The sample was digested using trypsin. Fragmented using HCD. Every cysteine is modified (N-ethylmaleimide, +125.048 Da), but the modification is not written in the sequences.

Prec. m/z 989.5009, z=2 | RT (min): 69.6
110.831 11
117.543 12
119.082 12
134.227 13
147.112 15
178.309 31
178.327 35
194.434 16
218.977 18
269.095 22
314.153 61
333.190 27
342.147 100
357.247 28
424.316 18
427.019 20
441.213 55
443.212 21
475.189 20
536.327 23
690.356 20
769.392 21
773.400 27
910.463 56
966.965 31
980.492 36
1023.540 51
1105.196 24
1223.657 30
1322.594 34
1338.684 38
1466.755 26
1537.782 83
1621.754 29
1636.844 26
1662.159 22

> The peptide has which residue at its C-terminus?
Lysine, symbol K.

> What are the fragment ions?
y1 (147.112); y3 (357.247); y7 (773.400); y8 (910.463); y9 (1023.540); y11 (1223.657); y12 (1338.684); y14 (1537.782); y14 2+ (769.392); y15 (1636.844); b2 (342.147); b3 (441.213); b14 (1621.754); a2 (314.153); precursor-H2O 2+ (980.492)

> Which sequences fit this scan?
CIVAQDTVIHTEGEPIK (confidence 99%)

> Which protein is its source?
RHTO0S01e14246g1_1 (RHTO0S_01e14246g, A0A061AEV6, Rhodotorula toruloides), residues 176 to 192; the same sequence is also encoded elsewhere (other genes: 2).

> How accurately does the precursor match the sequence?
Theoretical m/z 989.5011; mass error -0.2 ppm.

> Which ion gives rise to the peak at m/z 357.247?
The ion at m/z 357.247 is y3, corresponding to the last 3 residues (PIK), charge 1+.